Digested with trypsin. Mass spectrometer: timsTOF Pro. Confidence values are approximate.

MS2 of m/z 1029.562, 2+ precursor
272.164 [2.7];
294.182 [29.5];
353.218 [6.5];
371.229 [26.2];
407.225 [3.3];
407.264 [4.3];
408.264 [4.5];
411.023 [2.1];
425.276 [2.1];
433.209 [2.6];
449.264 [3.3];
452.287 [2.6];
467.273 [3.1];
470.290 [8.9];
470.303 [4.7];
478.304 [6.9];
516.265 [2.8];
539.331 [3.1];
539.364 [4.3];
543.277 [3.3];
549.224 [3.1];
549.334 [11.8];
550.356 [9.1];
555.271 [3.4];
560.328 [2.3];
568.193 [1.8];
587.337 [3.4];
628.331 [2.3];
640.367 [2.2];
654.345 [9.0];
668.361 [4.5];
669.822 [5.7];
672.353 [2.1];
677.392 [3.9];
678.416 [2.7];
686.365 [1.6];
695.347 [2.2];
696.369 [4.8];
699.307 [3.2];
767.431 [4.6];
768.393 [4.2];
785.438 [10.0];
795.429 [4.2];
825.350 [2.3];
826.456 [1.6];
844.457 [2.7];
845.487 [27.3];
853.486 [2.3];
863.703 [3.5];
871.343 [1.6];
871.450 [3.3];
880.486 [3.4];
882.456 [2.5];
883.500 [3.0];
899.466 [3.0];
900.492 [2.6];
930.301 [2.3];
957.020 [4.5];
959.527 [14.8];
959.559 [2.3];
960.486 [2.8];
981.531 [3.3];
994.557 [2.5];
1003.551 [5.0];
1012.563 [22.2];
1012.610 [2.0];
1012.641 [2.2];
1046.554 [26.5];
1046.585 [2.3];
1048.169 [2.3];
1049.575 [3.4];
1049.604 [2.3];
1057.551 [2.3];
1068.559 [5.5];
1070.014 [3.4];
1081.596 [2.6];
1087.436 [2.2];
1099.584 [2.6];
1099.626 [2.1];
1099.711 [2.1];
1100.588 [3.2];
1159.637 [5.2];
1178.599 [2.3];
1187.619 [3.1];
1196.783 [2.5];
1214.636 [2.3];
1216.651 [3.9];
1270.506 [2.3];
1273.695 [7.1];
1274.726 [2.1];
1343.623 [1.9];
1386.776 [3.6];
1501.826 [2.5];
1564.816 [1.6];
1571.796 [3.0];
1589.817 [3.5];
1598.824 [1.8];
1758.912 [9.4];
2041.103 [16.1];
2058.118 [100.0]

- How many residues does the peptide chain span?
  The peptide is 20 residues long.

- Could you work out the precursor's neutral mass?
  With 1.00728 as the proton mass, (m/z − 1.00728) × 2 = 2057.109 Da.

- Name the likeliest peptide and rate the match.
  VSIAVSDLNLSNPAQAALFK (near certain)

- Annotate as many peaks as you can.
  2058.118 [p], 294.182 [y2], 845.487 [y8], 1046.554 [y10], 371.229 [b4], 1012.563 [b10], 959.527 [y9], 549.334 [y5], 785.438 [b8], 1758.912 [y17], 654.345 [b7-H2O], 1273.695 [y12], 478.304 [y4], 353.218 [b4-H2O], 1159.637 [y11], 470.303 [b5], 767.431 [b8-H2O], 407.264 [y3], 677.392 [y6], 1386.776 [y13], 871.450 [y17-NH3 2+], 1100.588 [b11 isotope], 899.466 [b9], 1571.796 [y15-NH3], 844.457 [y16 2+], 452.287 [b5-H2O], 1081.596 [b11-H2O], 1099.584 [b11], 994.557 [b10-H2O], 1501.826 [y14], 882.456 [b9-NH3], 628.331 [y12-H2O 2+], 672.353 [b7]

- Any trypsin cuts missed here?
  No missed cleavages.